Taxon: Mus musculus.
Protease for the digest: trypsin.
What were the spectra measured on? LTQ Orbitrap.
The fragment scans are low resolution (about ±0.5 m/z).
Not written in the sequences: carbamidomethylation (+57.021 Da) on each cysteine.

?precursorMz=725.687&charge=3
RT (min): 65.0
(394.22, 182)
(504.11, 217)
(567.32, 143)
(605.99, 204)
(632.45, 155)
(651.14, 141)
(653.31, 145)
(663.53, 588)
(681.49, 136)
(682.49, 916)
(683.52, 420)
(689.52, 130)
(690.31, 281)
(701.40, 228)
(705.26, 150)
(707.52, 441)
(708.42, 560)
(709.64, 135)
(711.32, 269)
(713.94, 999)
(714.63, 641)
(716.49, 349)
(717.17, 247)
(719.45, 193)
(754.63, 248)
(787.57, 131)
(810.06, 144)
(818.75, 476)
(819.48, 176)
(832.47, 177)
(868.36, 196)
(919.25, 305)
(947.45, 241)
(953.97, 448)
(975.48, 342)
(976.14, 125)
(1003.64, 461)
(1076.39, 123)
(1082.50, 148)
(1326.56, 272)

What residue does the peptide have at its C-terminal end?
Lysine (K).

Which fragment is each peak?
y4: 504.11
y5 +Q: 632.45
y6 +S: 719.45
y7 +I: 832.47
y8 +D: 947.45
y9 +E: 1076.39
y12++ +HMY: 754.63
y13++ +E: 818.75
y14++ +V: 868.36
y15++ +T: 919.25
y16++ +L: 975.48
y6-H2O: 701.40
y13-H2O++: 810.06
b10-H2O++: 605.99
b11-H2O++: 663.53

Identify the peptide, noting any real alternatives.
QPLTVEHMYEDISQDHVK[+6.0201]
How sure: 99%
Next best: none

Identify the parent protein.
Ubiquitin-like-conjugating enzyme ATG3 (Atg3, Q9CPX6), residues 225 to 242.